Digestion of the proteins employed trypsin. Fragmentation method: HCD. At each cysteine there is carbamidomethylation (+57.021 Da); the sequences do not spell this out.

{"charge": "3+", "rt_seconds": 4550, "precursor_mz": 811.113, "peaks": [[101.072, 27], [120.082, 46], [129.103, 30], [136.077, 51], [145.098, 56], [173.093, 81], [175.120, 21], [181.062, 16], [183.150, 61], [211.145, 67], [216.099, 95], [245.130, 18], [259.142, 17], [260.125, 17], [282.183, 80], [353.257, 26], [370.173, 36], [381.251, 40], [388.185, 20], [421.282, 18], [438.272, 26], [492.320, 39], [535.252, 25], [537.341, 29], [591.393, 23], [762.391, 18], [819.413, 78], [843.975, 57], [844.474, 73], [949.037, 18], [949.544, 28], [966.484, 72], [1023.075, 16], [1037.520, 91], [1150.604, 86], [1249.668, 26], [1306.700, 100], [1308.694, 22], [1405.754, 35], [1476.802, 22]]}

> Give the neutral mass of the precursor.
By the relation M = (m/z − 1.00728) × 3, M is 2430.317 Da.

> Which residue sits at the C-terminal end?
Arginine [R].

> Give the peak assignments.
y1 +R	175.120
y6	762.391
y7 +G	819.413
y8 +F	966.484
y9 +A	1037.520
y10 +I	1150.604
y11 +V	1249.668
y12 +G	1306.700
y13 +V	1405.754
y14 +A	1476.802
y16²⁺ +PL	843.975
y18²⁺ +PL	949.037
b2 +TA	173.093
b3 +S	260.125
b4 +Q	388.185
b5 +F	535.252
b4-H2O	370.173
a2	145.098
PL-CO internal	183.150
PL internal	211.145
SQ internal	216.099
FP internal	245.130
PLA internal	282.183
PLAV internal	381.251
PLPL internal	421.282
PLAVG internal	438.272
PLPLA internal	492.320
PLAVGV internal	537.341
PLPLAV internal	591.393
imm Q	101.072
imm F	120.082
imm Y	136.077
y16²⁺ isotope	844.474
y18²⁺ isotope	949.544

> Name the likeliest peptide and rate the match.
TASQFPLPLAVGVIAFGSSHLYR, confident

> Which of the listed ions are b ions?
b2, b3, b4 and b5.